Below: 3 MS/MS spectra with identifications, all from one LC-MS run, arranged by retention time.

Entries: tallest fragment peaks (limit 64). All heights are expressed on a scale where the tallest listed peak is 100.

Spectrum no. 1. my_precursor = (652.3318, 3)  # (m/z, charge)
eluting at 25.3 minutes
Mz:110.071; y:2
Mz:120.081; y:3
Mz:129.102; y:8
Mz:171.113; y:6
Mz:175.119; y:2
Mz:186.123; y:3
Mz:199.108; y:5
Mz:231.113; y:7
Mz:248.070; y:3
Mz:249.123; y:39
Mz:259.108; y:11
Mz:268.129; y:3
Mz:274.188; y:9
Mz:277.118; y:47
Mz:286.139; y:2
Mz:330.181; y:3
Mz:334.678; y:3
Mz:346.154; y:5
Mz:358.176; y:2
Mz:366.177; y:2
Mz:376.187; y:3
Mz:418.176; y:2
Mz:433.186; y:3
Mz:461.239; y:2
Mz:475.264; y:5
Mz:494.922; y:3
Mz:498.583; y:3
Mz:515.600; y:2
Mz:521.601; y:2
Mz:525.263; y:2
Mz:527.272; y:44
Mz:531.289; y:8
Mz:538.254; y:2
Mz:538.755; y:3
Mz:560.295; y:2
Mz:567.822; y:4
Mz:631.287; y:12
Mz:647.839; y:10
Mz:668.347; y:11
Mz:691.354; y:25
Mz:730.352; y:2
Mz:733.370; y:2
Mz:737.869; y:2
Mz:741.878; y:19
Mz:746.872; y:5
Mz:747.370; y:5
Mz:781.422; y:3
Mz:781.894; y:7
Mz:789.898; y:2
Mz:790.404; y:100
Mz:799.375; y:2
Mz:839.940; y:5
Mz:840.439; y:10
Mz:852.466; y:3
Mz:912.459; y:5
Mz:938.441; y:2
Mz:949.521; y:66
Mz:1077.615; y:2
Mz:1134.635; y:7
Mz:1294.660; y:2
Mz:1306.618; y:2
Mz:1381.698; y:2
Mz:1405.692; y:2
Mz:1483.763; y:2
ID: EFVPTSC(cam)GKPALHQEVR - 99%
Mods: carbamidomethylation on C7 | Backbone bonds with an ion: 13 of 16 | Measured neutral mass: 1953.974 Da
Peak assignments:
Mz:110.071; y:2; id:imm. H
Mz:120.081; y:3; id:imm. F
Mz:129.102; y:8; id:unknown
Mz:171.113; y:6; id:int. PT-CO
Mz:175.119; y:2; id:y1+
Mz:186.123; y:3; id:int. GK
Mz:199.108; y:5; id:int. PT
Mz:231.113; y:7; id:unknown
Mz:248.070; y:3; id:int. SC(cam)
Mz:249.123; y:39; id:a2+
Mz:259.108; y:11; id:b2-H2O+
Mz:268.129; y:3; id:int. PTS-H2O
Mz:274.188; y:9; id:y2+
Mz:277.118; y:47; id:b2+
Mz:286.139; y:2; id:int. PTS
Mz:330.181; y:3; id:unknown
Mz:334.678; y:3; id:y5++
Mz:346.154; y:5; id:int. C(cam)GK
Mz:358.176; y:2; id:b3-H2O+
Mz:366.177; y:2; id:unknown
Mz:376.187; y:3; id:b3+
Mz:418.176; y:2; id:unknown
Mz:433.186; y:3; id:int. SC(cam)GK
Mz:461.239; y:2; id:unknown
Mz:475.264; y:5; id:y8++
Mz:494.922; y:3; id:unknown
Mz:498.583; y:3; id:unknown
Mz:515.600; y:2; id:unknown
Mz:521.601; y:2; id:unknown
Mz:525.263; y:2; id:unknown
Mz:527.272; y:44; id:y14+++
Mz:531.289; y:8; id:y4+
Mz:538.254; y:2; id:unknown
Mz:538.755; y:3; id:unknown
Mz:560.295; y:2; id:y15+++
Mz:567.822; y:4; id:y10++
Mz:631.287; y:12; id:int. PTSC(cam)GK
Mz:647.839; y:10; id:y11++
Mz:668.347; y:11; id:y5+
Mz:691.354; y:25; id:y12++
Mz:730.352; y:2; id:unknown
Mz:733.370; y:2; id:y13-NH3++
Mz:737.869; y:2; id:unknown
Mz:741.878; y:19; id:y13++
Mz:746.872; y:5; id:unknown
Mz:747.370; y:5; id:unknown
Mz:781.422; y:3; id:unknown
Mz:781.894; y:7; id:y14-NH3++
Mz:789.898; y:2; id:unknown
Mz:790.404; y:100; id:y14++
Mz:799.375; y:2; id:unknown
Mz:839.940; y:5; id:y15++
Mz:840.439; y:10; id:unknown
Mz:852.466; y:3; id:y7+
Mz:912.459; y:5; id:unknown
Mz:938.441; y:2; id:unknown
Mz:949.521; y:66; id:y8+
Mz:1077.615; y:2; id:y9+
Mz:1134.635; y:7; id:y10+
Mz:1294.660; y:2; id:y11+
Mz:1306.618; y:2; id:unknown
Mz:1381.698; y:2; id:y12+
Mz:1405.692; y:2; id:unknown
Mz:1483.763; y:2; id:unknown

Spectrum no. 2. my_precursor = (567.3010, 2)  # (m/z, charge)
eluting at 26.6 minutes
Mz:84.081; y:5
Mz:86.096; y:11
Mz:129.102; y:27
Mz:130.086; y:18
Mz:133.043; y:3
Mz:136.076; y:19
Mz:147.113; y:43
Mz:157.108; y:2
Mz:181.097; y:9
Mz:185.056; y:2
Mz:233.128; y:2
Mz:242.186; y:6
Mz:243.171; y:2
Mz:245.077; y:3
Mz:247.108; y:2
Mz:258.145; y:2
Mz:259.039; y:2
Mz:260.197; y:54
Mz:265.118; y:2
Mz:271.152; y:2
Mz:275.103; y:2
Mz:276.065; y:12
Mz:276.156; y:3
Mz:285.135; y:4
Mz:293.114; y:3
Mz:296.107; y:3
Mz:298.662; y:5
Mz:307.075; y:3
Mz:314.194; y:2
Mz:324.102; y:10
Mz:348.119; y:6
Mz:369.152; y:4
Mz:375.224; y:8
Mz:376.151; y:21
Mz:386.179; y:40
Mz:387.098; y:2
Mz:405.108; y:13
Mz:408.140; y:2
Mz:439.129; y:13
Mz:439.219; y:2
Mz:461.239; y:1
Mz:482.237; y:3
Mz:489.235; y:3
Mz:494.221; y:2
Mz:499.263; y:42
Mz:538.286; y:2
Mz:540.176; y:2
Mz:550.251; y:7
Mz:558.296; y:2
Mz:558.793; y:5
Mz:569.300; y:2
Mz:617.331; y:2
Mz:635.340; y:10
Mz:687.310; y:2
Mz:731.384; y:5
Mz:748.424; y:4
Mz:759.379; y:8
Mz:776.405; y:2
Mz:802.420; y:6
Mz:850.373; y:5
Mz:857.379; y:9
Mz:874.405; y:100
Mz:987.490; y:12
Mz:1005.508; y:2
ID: RNDIPYDLK - 99%
Mods: none | Backbone bonds with an ion: 7 of 8 | Measured neutral mass: 1132.587 Da
Peak assignments:
Mz:84.081; y:5; id:imm. K-NH3
Mz:86.096; y:11; id:imm. L/I
Mz:129.102; y:27; id:y1-H2O+
Mz:130.086; y:18; id:y1-NH3+
Mz:133.043; y:3; id:unknown
Mz:136.076; y:19; id:imm. Y
Mz:147.113; y:43; id:y1+
Mz:157.108; y:2; id:unknown
Mz:181.097; y:9; id:unknown
Mz:185.056; y:2; id:unknown
Mz:233.128; y:2; id:unknown
Mz:242.186; y:6; id:y2-H2O+
Mz:243.171; y:2; id:y2-NH3+
Mz:245.077; y:3; id:unknown
Mz:247.108; y:2; id:unknown
Mz:258.145; y:2; id:unknown
Mz:259.039; y:2; id:unknown
Mz:260.197; y:54; id:y2+
Mz:265.118; y:2; id:unknown
Mz:271.152; y:2; id:b2+
Mz:275.103; y:2; id:unknown
Mz:276.065; y:12; id:unknown
Mz:276.156; y:3; id:unknown
Mz:285.135; y:4; id:unknown
Mz:293.114; y:3; id:unknown
Mz:296.107; y:3; id:unknown
Mz:298.662; y:5; id:b5++
Mz:307.075; y:3; id:unknown
Mz:314.194; y:2; id:unknown
Mz:324.102; y:10; id:unknown
Mz:348.119; y:6; id:unknown
Mz:369.152; y:4; id:b3-NH3+
Mz:375.224; y:8; id:y3+
Mz:376.151; y:21; id:int. PYD
Mz:386.179; y:40; id:b3+
Mz:387.098; y:2; id:unknown
Mz:405.108; y:13; id:unknown
Mz:408.140; y:2; id:unknown
Mz:439.129; y:13; id:unknown
Mz:439.219; y:2; id:unknown
Mz:461.239; y:1; id:unknown
Mz:482.237; y:3; id:b4-NH3+
Mz:489.235; y:3; id:int. DIPY
Mz:494.221; y:2; id:unknown
Mz:499.263; y:42; id:b4+
Mz:538.286; y:2; id:y4+
Mz:540.176; y:2; id:unknown
Mz:550.251; y:7; id:unknown
Mz:558.296; y:2; id:prec-H2O++
Mz:558.793; y:5; id:prec-NH3++
Mz:569.300; y:2; id:unknown
Mz:617.331; y:2; id:y5-H2O+
Mz:635.340; y:10; id:y5+
Mz:687.310; y:2; id:unknown
Mz:731.384; y:5; id:a6+
Mz:748.424; y:4; id:y6+
Mz:759.379; y:8; id:b6+
Mz:776.405; y:2; id:unknown
Mz:802.420; y:6; id:unknown
Mz:850.373; y:5; id:unknown
Mz:857.379; y:9; id:b7-NH3+
Mz:874.405; y:100; id:b7+
Mz:987.490; y:12; id:b8+
Mz:1005.508; y:2; id:unknown

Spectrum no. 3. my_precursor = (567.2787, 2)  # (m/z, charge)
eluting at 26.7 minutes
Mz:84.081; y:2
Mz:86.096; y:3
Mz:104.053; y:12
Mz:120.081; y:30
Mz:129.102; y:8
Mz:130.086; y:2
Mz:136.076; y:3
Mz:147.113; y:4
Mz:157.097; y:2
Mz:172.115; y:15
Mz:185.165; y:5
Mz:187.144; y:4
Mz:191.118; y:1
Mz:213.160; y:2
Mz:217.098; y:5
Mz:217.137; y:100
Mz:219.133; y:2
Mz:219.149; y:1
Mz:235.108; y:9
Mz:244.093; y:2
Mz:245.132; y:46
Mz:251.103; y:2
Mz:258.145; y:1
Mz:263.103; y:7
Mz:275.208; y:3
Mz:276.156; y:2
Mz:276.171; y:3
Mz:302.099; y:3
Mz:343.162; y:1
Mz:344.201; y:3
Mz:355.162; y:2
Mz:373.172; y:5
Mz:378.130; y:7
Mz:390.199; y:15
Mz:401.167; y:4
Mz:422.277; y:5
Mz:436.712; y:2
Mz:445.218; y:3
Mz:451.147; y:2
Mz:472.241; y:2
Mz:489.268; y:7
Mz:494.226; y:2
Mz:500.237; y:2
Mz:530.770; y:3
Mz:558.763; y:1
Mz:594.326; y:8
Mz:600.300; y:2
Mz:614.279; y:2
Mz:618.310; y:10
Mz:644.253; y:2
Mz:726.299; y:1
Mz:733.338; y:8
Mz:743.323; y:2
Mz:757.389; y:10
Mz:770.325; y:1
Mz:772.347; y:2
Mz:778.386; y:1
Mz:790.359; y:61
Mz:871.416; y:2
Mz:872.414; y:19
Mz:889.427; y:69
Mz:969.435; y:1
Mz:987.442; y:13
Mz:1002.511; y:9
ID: MLVGDEVNEK - 99%
Mods: none | Backbone bonds with an ion: 9 of 9 | Measured neutral mass: 1132.543 Da
Peak assignments:
Mz:84.081; y:2; id:imm. K-NH3
Mz:86.096; y:3; id:imm. L/I
Mz:104.053; y:12; id:imm. M
Mz:120.081; y:30; id:unknown
Mz:129.102; y:8; id:y1-H2O+
Mz:130.086; y:2; id:y1-NH3+
Mz:136.076; y:3; id:unknown
Mz:147.113; y:4; id:y1+
Mz:157.097; y:2; id:int. VG
Mz:172.115; y:15; id:unknown
Mz:185.165; y:5; id:int. LV-CO
Mz:187.144; y:4; id:unknown
Mz:191.118; y:1; id:unknown
Mz:213.160; y:2; id:int. LV
Mz:217.098; y:5; id:unknown
Mz:217.137; y:100; id:a2+
Mz:219.133; y:2; id:unknown
Mz:219.149; y:1; id:unknown
Mz:235.108; y:9; id:unknown
Mz:244.093; y:2; id:int. NE
Mz:245.132; y:46; id:b2+
Mz:251.103; y:2; id:unknown
Mz:258.145; y:1; id:y2-H2O+
Mz:263.103; y:7; id:unknown
Mz:275.208; y:3; id:unknown
Mz:276.156; y:2; id:y2+
Mz:276.171; y:3; id:unknown
Mz:302.099; y:3; id:int. GDE
Mz:343.162; y:1; id:int. EVN
Mz:344.201; y:3; id:b3+
Mz:355.162; y:2; id:unknown
Mz:373.172; y:5; id:y3-NH3+
Mz:378.130; y:7; id:unknown
Mz:390.199; y:15; id:y3+
Mz:401.167; y:4; id:int. VGDE
Mz:422.277; y:5; id:unknown
Mz:436.712; y:2; id:unknown
Mz:445.218; y:3; id:y8++
Mz:451.147; y:2; id:unknown
Mz:472.241; y:2; id:y4-NH3+
Mz:489.268; y:7; id:y4+
Mz:494.226; y:2; id:unknown
Mz:500.237; y:2; id:unknown
Mz:530.770; y:3; id:unknown
Mz:558.763; y:1; id:prec-NH3++
Mz:594.326; y:8; id:unknown
Mz:600.300; y:2; id:y5-H2O+
Mz:614.279; y:2; id:unknown
Mz:618.310; y:10; id:y5+
Mz:644.253; y:2; id:unknown
Mz:726.299; y:1; id:unknown
Mz:733.338; y:8; id:y6+
Mz:743.323; y:2; id:unknown
Mz:757.389; y:10; id:unknown
Mz:770.325; y:1; id:unknown
Mz:772.347; y:2; id:y7-H2O+
Mz:778.386; y:1; id:unknown
Mz:790.359; y:61; id:y7+
Mz:871.416; y:2; id:y8-H2O+
Mz:872.414; y:19; id:unknown
Mz:889.427; y:69; id:y8+
Mz:969.435; y:1; id:b9-H2O+
Mz:987.442; y:13; id:b9+
Mz:1002.511; y:9; id:y9+
Probably mixed in: FDDYGDFKK (2+, m/z 567.76): b2+ 263.103, y2+ 275.208, b3+ 378.130, y3+ 422.277, y5+ 594.326, y6+ 757.389, y7+ 872.414

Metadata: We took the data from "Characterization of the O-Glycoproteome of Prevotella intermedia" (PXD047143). Sampled organism(s): Prevotella intermedia ATCC 25611 = DSM 20706. Recorded for this sample: strain: ATCC 25611. Digested with trypsin. Spectra were acquired on Orbitrap Fusion Lumos.